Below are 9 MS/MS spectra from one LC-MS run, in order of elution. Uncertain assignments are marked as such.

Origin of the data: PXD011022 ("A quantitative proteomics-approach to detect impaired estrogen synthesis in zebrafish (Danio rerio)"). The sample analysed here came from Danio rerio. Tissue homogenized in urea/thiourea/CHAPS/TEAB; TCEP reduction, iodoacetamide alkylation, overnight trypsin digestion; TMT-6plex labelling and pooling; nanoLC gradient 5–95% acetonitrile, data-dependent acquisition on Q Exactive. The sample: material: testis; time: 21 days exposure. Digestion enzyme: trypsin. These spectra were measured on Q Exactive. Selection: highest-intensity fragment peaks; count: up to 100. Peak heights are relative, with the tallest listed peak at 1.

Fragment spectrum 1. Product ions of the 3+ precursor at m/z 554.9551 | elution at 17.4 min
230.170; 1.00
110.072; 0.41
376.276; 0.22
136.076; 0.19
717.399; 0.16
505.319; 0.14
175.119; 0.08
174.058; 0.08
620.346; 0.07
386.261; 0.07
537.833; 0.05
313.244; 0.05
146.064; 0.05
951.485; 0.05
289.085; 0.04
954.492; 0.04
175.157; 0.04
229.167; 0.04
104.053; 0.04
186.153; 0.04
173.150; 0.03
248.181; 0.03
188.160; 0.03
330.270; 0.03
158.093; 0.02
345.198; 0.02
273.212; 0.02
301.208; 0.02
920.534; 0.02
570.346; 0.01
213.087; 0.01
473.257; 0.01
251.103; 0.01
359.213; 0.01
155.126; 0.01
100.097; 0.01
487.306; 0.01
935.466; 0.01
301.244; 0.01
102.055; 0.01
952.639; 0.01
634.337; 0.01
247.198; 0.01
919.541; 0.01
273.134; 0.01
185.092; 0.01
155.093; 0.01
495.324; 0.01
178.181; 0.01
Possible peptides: {"(ac)-MDYHK(tmt)PDEK(tmt)": "confident, 99%"}
Modified residues: acetylation on the N-terminus, a TMT 6/10/11-plex tag on K5 and a TMT 6/10/11-plex tag on K9; Chemical formula: C68[13C]8H117N15[15N]2O22S; Cleavages seen: 7 of 8; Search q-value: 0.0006; From protein: transketolase (tktb, Q6PHI8); Position in protein: 1-9; Organism: Danio rerio
Annotation:
102.06: E immonium
104.05: M immonium
110.07: H immonium
136.08: Y immonium
146.06: a1
174.06: b1
185.09: int PD-CO
213.09: int PD
230.17: tag ion
289.09: b2
376.28: y1
487.31: y2-H2O
495.32: int HK(tmt)
505.32: y2
537.83: y5^2
570.35: int K(tmt)PD
620.35: y3
717.40: y4

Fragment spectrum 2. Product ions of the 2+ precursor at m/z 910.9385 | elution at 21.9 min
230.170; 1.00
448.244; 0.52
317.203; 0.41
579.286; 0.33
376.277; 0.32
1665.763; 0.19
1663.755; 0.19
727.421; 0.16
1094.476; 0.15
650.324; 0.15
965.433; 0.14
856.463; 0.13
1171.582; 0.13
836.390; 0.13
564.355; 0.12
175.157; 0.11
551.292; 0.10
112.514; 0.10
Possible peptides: {"(tmt)-SMMAGEEEYSTK(tmt)": "confident, 99%"}
Modified residues: a TMT 6/10/11-plex tag on the N-terminus and a TMT 6/10/11-plex tag on K12; Chemical formula: C71[13C]8H127N15[15N]2O27S2; Cleavages seen: 9 of 11; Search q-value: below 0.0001; From protein: Tropomyosin 2 (beta) (tpm2, A0A0R4IAL5); Position in protein: 170-181; Organism: Danio rerio
Annotation:
230.17: tag ion
317.20: b1
376.28: y1
448.24: b2
551.29: a3
564.36: y3
579.29: b3
650.32: b4
727.42: y4
836.39: b6
856.46: y5
965.43: b7
1094.48: b8
1171.58: y8

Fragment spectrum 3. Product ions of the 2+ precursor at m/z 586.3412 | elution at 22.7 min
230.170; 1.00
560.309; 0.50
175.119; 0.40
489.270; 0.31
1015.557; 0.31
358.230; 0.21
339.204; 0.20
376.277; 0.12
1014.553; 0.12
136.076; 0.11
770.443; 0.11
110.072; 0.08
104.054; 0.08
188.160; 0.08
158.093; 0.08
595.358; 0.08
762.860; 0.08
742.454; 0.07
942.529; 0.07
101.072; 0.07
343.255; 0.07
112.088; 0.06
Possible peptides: {"(tmt)-AGMAPLQVR": "confident, 99%"}
Modified residues: a TMT 6/10/11-plex tag on the N-terminus; Chemical formula: C48[13C]4H91N14[15N]O13S; Cleavages seen: 5 of 8; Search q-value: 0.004; From protein: Filamin-A isoform X1 (flna, A0A8M3AYA1); Position in protein: 1388-1396; Organism: Danio rerio
Annotation:
101.07: Q immonium
104.05: M immonium
112.09: R-NH3 immonium
158.09: y1-NH3
175.12: y1
230.17: tag ion
339.20: int PLQ
358.23: b2
489.27: b3
560.31: b4
595.36: y5-NH3
742.45: a6
770.44: b6

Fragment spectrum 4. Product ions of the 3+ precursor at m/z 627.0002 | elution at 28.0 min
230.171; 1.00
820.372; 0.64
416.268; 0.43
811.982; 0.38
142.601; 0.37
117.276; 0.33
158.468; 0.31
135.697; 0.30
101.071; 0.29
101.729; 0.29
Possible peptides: {"(tmt)-EQMSDIDDAIK(tmt)R": "tentative, 60%"}
Annotation:
101.07: Q immonium
230.17: tag ion
416.27: y5^2
820.37: b5

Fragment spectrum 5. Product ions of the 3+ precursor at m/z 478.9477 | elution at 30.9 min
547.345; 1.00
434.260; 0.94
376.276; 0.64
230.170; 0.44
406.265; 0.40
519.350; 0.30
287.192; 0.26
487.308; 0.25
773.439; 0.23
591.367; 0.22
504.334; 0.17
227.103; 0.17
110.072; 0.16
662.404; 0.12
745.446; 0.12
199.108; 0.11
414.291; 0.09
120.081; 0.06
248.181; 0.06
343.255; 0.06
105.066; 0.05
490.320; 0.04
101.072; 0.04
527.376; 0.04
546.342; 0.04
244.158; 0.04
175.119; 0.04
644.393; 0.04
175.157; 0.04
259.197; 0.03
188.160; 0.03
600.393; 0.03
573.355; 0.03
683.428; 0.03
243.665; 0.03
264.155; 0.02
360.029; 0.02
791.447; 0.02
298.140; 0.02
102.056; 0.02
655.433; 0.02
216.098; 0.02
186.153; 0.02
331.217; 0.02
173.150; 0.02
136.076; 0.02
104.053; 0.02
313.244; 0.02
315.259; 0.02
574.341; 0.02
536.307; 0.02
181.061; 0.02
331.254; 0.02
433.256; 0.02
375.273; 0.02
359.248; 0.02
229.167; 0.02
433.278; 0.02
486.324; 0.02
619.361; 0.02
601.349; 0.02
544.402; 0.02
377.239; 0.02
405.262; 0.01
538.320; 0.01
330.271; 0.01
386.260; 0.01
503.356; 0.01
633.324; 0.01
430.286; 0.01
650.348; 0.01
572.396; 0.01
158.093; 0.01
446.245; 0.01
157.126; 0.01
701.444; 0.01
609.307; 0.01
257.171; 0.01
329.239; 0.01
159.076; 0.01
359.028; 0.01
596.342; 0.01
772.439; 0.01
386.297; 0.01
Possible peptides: {"(tmt)-GFLPEASQK(tmt)": "confident, 99%"}
Modified residues: a TMT 6/10/11-plex tag on the N-terminus and a TMT 6/10/11-plex tag on K9; Chemical formula: C60[13C]8H109N13[15N]2O18; Cleavages seen: 8 of 8; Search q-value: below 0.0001; From protein: Betaine--homocysteine S-methyltransferase 1 (bhmt, Q32LQ4); Position in protein: 314-322; Organism: Danio rerio
Annotation:
101.07: Q immonium
102.06: E immonium
120.08: F immonium
159.08: int AS
199.11: int PE-CO
216.10: int SQ
227.10: int PE
230.17: tag ion
244.16: y2-NH3^2
259.20: a1
287.19: b1
298.14: int PEA
359.25: y1-NH3
376.28: y1
406.27: a2
434.26: b2
486.32: y2-H2O
487.31: y2-NH3
504.33: y2
519.35: a3
547.35: b3
573.36: y3-H2O
574.34: y3-NH3
591.37: y3
644.39: b4
662.40: y4
745.45: a5
773.44: b5
791.45: y5

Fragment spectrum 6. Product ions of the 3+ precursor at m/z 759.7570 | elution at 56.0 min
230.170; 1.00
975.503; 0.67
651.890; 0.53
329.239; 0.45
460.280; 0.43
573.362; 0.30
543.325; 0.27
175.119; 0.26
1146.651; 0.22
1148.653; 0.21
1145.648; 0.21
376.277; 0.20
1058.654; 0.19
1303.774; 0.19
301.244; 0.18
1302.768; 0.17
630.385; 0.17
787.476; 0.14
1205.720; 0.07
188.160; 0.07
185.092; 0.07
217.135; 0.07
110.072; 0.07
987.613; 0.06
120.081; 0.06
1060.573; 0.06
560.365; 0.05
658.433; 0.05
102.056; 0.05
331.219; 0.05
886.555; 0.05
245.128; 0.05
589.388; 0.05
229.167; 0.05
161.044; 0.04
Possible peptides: {"(tmt)-VMLGETDPFASK(tmt)PGTIR": "confident, 99%"}
Modified residues: a TMT 6/10/11-plex tag on the N-terminus and a TMT 6/10/11-plex tag on K12; Chemical formula: C96[13C]8H171N23[15N]2O29S; Cleavages seen: 10 of 16; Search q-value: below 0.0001; From protein: Nucleoside diphosphate kinase (nme2b.2, Q7SXL4); Position in protein: 90-106; Organism: Danio rerio
Annotation:
102.06: E immonium
120.08: F immonium
175.12: y1
217.14: int PF-CO
230.17: tag ion
245.13: int PF
301.24: a1
329.24: b1
460.28: b2
543.33: y5
573.36: b3
630.39: b4
651.89: y10^2
975.50: b7
987.61: y7
1058.65: y8
1205.72: y9
1302.77: y10
1303.77: y10 iso1

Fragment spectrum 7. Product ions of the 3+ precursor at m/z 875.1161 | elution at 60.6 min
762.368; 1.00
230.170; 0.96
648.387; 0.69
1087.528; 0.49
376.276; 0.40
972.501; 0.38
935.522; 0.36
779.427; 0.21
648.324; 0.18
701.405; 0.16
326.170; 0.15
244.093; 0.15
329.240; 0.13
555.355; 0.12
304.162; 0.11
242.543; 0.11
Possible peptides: {"(tmt)-TGMENPLDQSTISLQMGTNK(tmt)": "fairly confident, 90%"}
Modified residues: a TMT 6/10/11-plex tag on the N-terminus and a TMT 6/10/11-plex tag on K20; Chemical formula: C104[13C]8H189N27[15N]2O38S2; Cleavages seen: 7 of 19; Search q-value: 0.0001; From protein: Calponin (cnn1b, A0A0R4IGU0); Position in protein: 194-213; Organism: Danio rerio
Annotation:
230.17: tag ion
244.09: int EN
326.17: int PLD
376.28: y1
648.32: b4
648.39: y4
762.37: b5
779.43: y5
972.50: b7
1087.53: b8

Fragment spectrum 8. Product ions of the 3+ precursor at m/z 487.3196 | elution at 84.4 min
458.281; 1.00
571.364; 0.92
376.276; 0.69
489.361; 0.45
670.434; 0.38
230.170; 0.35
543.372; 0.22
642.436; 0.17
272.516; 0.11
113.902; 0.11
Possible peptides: {"(tmt)-VELVISTLK(tmt)": "confident, 99%"}
Modified residues: a TMT 6/10/11-plex tag on the N-terminus and a TMT 6/10/11-plex tag on K9; Chemical formula: C62[13C]8H124N12[15N]2O18; Cleavages seen: 5 of 8; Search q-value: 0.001; From protein: Tudor domain-containing protein 1 (tdrd1, Q58EK5); Position in protein: 629-637; Organism: Danio rerio
Annotation:
230.17: tag ion
376.28: y1
458.28: b2
489.36: y2
543.37: a3
571.36: b3
642.44: a4
670.43: b4

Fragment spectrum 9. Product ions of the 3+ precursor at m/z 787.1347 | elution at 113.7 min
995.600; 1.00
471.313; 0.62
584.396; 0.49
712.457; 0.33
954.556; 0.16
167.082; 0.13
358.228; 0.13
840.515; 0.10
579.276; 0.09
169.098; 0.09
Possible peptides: {"(tmt)-QIIQQNPSLLPALLQQIGR": "leaning, 80%", "(tmt)-QIIQQNPSLLPALLQQLGR": "doubtful, 10%"}
Annotation, assuming the first:
169.10: int PA
358.23: b1
471.31: b2
584.40: b3
712.46: b4
840.52: b5
954.56: b6
995.60: y9